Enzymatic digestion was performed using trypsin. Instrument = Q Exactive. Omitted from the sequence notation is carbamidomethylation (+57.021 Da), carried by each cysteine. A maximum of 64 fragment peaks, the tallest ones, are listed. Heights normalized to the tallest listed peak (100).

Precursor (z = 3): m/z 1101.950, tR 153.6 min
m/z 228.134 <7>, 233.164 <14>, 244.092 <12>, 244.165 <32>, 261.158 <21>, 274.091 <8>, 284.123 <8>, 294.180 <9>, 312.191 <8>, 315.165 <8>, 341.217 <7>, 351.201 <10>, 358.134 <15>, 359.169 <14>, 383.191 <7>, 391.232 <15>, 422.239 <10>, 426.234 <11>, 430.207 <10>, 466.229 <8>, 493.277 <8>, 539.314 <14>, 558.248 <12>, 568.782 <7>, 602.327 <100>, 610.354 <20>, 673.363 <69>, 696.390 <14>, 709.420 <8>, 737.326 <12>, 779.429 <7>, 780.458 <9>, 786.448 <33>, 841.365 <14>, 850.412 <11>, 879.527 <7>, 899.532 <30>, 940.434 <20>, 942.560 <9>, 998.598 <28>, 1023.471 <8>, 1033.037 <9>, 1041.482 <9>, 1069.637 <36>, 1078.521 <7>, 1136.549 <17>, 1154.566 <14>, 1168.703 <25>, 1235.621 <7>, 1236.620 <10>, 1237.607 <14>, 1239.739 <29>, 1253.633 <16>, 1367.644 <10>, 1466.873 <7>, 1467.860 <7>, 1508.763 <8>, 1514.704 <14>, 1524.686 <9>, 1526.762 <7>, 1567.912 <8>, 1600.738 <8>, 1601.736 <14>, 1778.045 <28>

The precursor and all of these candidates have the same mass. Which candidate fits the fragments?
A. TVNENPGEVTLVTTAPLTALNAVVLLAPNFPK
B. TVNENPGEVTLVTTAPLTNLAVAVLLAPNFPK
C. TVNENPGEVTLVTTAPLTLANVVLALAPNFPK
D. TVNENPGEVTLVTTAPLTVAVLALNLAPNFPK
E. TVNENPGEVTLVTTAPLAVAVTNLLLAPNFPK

Answer B: TVNENPGEVTLVTTAPLTNLAVAVLLAPNFPK.

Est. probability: 99%
Peak assignments: 244.165 is y2 +PK; 391.232 is y3 +F; 602.327 is y5 +PN; 673.363 is y6 +A; 786.448 is y7 +L; 899.532 is y8 +L; 998.598 is y9 +V; 1069.637 is y10 +A; 1168.703 is y11 +V; 1239.739 is y12 +A; 1466.873 is y14 +NL; 1567.912 is y15 +T; 1778.045 is y17 +PL; 315.165 is b3 +TVN; 558.248 is b5 +EN; 841.365 is b8 +PGE; 940.434 is b9 +V; 1041.482 is b10 +T; 1154.566 is b11 +L; 1253.633 is b12 +V; 1526.762 is b15 +TTA; 1023.471 is b10-18; 1136.549 is b11-18; 1235.621 is b12-18; 1508.763 is b15-18; 228.134 is int. NL; 244.092 is int. NE; 284.123 is int. PGE; 294.180 is int. PLT-18; 312.191 is int. PLT; 341.217 is int. AVAV; 358.134 is int. NEN; 359.169 is int. PNF; 383.191 is int. PGEV; 426.234 is int. PLTN; 430.207 is int. APNF; 539.314 is int. PLTNL; 610.354 is int. PLTNLA; 1236.620 is b12-18+i